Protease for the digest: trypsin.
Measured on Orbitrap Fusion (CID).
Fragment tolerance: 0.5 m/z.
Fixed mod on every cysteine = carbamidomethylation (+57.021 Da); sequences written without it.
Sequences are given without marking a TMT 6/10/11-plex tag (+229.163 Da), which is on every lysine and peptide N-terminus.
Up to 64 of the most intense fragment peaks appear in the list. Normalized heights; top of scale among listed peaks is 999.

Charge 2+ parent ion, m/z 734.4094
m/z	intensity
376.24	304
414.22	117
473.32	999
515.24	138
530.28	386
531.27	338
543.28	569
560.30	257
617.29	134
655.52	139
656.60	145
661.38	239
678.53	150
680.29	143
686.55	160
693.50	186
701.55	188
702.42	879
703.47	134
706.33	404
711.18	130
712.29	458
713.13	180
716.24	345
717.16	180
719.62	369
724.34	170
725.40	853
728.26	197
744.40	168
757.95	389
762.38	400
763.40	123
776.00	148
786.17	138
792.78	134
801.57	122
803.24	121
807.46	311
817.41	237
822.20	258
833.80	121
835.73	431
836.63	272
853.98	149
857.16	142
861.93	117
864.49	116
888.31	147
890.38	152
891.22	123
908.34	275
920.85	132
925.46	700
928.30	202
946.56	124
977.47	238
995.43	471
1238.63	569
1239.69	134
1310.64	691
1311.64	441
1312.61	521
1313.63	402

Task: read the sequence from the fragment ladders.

Given a precursor m/z of 734.4094 and a charge of 2+, the neutral mass equals 1466.804 Da.

Start at 19.018 (water plus a proton) and follow the y series from the C-terminus:
y1 376.24: +357.22 = K(+229.16)
y2 473.32: +97.08 = P
y3 560.30: +86.98 = S
y4 661.38: +101.08 = T
y5 762.38: +101.00 = T
y6 925.46: +163.08 = Y
From the end of the y ladder to the whole peptide (MH+): 542.35 = a gap, left open

b-ion series, N-terminus onward, starting at 1.007 (a proton):
b2 414.22: +413.21 = a gap that could be A + L/I, or P + S, after taking off the terminal +229.16
b3 543.28: +129.06 = E
b4 706.33: +163.05 = Y
b5 807.46: +101.13 = T
b6 908.34: +100.88 = T
b7 995.43: +87.09 = S
From the last b ion to the whole peptide (MH+ - H2O): 454.37 = a gap that could be K(+229.16) + P

The steps fix <gap 413.21>EYTTSPK, where a mass stands for residues that they leave open.

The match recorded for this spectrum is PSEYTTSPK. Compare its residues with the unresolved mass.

Gap 413.21 -> [TMT6plex]-PS (413.248)
Total: 1466.802 Da calculated, 1466.804 Da from the precursor.

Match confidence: almost certain
Identified fragments:
y1 376.24
y2 473.32
y3 560.30
y4 661.38
y5 762.38
y6 925.46
b2 414.22
b3 543.28
b4 706.33
b5 807.46
b6 908.34
b7 995.43
y5-18 744.40
b6-18 890.38
b7-18 977.47
a3 515.24
parent-18(2+) 725.40
y5 13C 763.40